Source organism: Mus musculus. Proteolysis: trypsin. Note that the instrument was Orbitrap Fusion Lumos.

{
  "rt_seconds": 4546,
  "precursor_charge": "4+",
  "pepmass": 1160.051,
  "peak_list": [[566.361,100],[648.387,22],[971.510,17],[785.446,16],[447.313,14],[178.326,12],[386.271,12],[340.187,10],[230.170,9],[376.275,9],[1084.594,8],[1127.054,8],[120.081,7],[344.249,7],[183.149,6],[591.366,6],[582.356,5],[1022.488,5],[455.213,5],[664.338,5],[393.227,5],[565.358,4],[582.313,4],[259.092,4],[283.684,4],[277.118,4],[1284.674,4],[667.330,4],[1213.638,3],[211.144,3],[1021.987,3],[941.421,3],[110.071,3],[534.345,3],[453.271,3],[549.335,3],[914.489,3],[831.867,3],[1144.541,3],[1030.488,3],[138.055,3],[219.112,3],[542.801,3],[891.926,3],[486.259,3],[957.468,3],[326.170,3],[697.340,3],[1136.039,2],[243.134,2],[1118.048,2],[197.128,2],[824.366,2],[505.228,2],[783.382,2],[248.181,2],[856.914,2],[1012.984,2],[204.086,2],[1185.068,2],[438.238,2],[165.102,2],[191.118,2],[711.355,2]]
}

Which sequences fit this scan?
[TMT6plex]-RPT[Phospho]PPASGNEMTNFAFELDPLELEEEEAELGEHGGSAK[TMT6plex] [fairly confident]

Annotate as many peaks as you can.
mz,ion
376.28,y1
447.31,y2
534.35,y3
591.37,y4
648.39,y5
785.45,y6
393.23,y6^2
914.49,y7
971.51,y8
486.26,y8^2
1084.59,y9
542.80,y9^2
1213.64,y10
1284.67,y11
957.47,y16^2
1021.99,y17^2
1127.05,y19^2
1030.49,y26^3
386.27,b1
664.34,b3
1012.98,y17-H2O^2
1118.05,y19-H2O^2
566.36,b3-H3PO4
283.68,b3-H3PO4^2
183.15,internal PL-CO
191.12,internal FA-CO
211.14,internal PL
219.11,internal FA
243.13,internal EL
259.09,internal EE
277.12,internal FE
326.17,internal LDP
340.19,internal PLE
453.27,internal PLEL
455.21,internal ELDP
505.23,internal FELD
582.31,internal PLELE
711.36,internal PLELEE
110.07,imm(H)
120.08,imm(F)
230.17,intact tag
1022.49,y17^2+i